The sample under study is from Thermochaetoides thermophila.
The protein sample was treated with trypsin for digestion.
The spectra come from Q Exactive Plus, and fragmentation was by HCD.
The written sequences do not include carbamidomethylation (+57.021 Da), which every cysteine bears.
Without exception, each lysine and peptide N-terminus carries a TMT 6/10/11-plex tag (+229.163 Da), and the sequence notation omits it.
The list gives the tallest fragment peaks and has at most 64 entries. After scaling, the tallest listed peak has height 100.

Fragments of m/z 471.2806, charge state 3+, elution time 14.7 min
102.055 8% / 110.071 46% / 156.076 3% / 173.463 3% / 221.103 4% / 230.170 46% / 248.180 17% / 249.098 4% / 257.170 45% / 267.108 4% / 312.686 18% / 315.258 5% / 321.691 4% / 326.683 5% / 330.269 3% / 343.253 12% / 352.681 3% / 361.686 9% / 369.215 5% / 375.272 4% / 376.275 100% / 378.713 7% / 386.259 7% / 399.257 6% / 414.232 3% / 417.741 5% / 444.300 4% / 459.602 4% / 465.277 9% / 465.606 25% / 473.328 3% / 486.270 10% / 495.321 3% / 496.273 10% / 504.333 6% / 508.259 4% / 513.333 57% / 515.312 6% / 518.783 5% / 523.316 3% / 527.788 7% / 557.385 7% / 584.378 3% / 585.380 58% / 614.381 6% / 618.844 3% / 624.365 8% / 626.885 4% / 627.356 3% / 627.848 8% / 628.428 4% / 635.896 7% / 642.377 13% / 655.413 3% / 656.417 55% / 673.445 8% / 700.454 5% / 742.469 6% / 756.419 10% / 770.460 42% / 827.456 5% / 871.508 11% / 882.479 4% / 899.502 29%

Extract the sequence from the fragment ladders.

Converting the precursor at m/z 471.2806 (3+) to neutral mass gives 1410.820 Da.

y-ion series, C-terminus onward, starting at 19.018 (water plus a proton):
y1 376.275: +357.257 = K(+229.16)
y2 513.333: +137.058 = H
y3 642.377: +129.044 = E
y4 756.419: +114.042 = N
y5 827.456: +71.037 = A
Beyond the last y ion, up to the whole peptide (MH+): 584.37 = a stretch that the mass alone does not identify

b ladder, read from the N-terminal end, beginning with a proton (1.007):
b1 343.253: +342.246 = L/I with the terminal +229.16
b3 585.380: +242.127 = a gap consistent with E + L/I
b4 656.417: +71.037 = A
b5 770.460: +114.043 = N
b6 899.502: +129.042 = E
The last b ion falls 494.31 short of MH+ minus water, which corresponds to a gap consistent with H + K(+229.16)

Putting the steps together: L{242.127}ANEHK. This is not a full sequence. I and L are not distinguished.

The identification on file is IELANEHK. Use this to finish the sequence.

The gap of 242.127 is EL, calculated 242.127.
The whole peptide comes to 1410.824 Da, against 1410.820 measured.

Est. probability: 99%
Interpreted peaks: [(102.055, "immonium E"), (110.071, "immonium H"), (230.170, "cleaved tag"), (249.098, "int. EH-H2O"), (257.170, "y2++"), (267.108, "int. EH"), (312.686, "y3-H2O++"), (315.258, "a1"), (321.691, "y3++"), (343.253, "b1"), (376.275, "y1"), (378.713, "y4++"), (414.232, "y5++"), (444.300, "a2"), (465.277, "p-H2O+++"), (465.606, "p-NH3+++"), (495.321, "y2-H2O"), (513.333, "y2"), (518.783, "b7++"), (557.385, "a3"), (585.380, "b3"), (624.365, "y3-H2O"), (642.377, "y3"), (656.417, "b4"), (742.469, "a5"), (756.419, "y4"), (770.460, "b5"), (827.456, "y5"), (871.508, "a6"), (882.479, "b6-NH3"), (899.502, "b6")]